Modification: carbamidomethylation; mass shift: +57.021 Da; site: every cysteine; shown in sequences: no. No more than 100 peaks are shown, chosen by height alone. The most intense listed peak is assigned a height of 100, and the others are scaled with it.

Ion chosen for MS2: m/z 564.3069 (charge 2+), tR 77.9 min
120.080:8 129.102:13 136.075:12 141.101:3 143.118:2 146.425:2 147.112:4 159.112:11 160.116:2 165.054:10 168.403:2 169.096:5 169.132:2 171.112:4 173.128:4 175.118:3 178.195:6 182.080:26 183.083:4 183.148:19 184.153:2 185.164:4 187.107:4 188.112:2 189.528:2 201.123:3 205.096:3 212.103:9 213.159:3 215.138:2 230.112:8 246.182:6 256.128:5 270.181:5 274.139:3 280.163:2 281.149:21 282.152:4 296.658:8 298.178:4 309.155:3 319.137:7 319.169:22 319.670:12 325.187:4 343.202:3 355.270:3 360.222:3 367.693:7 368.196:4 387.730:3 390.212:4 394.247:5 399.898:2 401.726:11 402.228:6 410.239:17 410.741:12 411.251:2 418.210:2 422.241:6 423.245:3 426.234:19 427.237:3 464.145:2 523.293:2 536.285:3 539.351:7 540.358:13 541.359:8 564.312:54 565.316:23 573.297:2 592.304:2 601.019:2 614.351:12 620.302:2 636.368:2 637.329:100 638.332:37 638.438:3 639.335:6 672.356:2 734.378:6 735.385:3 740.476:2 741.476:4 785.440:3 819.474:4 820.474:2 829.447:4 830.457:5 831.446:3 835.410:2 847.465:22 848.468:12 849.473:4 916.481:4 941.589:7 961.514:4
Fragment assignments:
136.075: imm. Y
171.112: a(2)+
182.080: y(1)+
183.083: y(1)+ isotope
185.164: internal-IV-CO
212.103: internal-PN
213.159: internal-IV
270.181: a(3)+
280.163: b(3)-H2O+
281.149: y(2)+
282.152: y(2)+ isotope
298.178: b(3)+
309.155: internal-PNP
325.187: internal-PVQ
422.241: internal-PVQP
423.245: internal-PVQP isotope
426.234: b(4)+
427.237: b(4)+ isotope
523.293: b(5)+
536.285: internal-PVQPN
620.302: b(6)-NH3+
637.329: b(6)+
638.332: b(6)+ isotope
639.335: b(6)+ 2nd isotope
734.378: b(7)+
735.385: b(7)+ isotope
819.474: a(8)+
820.474: a(8)+ isotope
829.447: b(8)-H2O+
830.457: b(8)-H2O+ isotope
847.465: b(8)+
848.468: b(8)+ isotope
849.473: b(8)+ 2nd isotope
Proposed peptide: TPVQPNPIVY (confidence 0.98)
PTMs: none
Error: -2.7 ppm
Share of listed intensity explained: 45%
Bond coverage: 7 of 9
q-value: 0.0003
From protein: NADH dehydrogenase [ubiquinone] 1 beta subcomplex subunit 10 (NDUFB10, O96000)
Protein positions: 17-26
Protein's organism: Homo sapiens
Precursor neutral mass: 1126.599 Da
Peptide ends: one end was not made by the enzyme

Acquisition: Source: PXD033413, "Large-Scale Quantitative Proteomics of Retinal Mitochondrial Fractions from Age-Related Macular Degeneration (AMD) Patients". Source organism: Homo sapiens. Protease: trypsin. Run on Orbitrap Fusion Lumos.